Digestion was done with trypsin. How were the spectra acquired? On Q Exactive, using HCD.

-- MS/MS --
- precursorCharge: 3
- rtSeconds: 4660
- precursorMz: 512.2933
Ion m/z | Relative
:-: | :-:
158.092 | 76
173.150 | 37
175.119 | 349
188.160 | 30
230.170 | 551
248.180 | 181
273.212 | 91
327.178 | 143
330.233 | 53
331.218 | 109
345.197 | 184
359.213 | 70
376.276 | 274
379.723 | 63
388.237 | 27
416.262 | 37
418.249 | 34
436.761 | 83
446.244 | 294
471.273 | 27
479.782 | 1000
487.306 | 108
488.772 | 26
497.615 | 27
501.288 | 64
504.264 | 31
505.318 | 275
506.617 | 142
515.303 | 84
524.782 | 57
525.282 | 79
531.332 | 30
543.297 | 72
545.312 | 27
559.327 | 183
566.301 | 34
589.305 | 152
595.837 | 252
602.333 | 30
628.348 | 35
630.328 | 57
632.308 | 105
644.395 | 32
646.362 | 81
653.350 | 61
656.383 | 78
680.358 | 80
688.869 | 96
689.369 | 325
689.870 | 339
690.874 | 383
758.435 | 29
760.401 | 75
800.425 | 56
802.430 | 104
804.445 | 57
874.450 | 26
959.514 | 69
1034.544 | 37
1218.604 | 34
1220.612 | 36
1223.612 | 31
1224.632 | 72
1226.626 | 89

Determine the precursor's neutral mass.
Evaluating 3 × (m/z − 1.00728) gives 1533.858 Da.

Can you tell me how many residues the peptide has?
The peptide has 9 residues.

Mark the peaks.
376.276 = y1 +K[+229.1629] | 505.318 = y2 +E | 331.218 = y3++ +R | 388.237 = y4++ +N | 488.772 = y6++ +SN | 545.312 = y7++ +I | 595.837 = y8++ +T | 345.197 = b1 +[+229.1629]-D | 446.244 = b2 +T | 559.327 = b3 +I | 646.362 = b4 +S | 760.401 = b5 +N | 874.450 = b6 +N | 487.306 = y2-H2O | 644.395 = y3-NH3 | 758.435 = y4-NH3 | 379.723 = y4-NH3++ | 959.514 = y6-NH3 | 628.348 = b4-H2O | 418.249 = a2 | 531.332 = a3 | 506.617 = parent-NH3+++ | 230.170 = intact tag

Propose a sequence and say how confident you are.
1. [+229.1629]-DTISNNREK[+229.1629] - near certain

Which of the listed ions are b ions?
b1, b2, b3, b4, b5 and b6.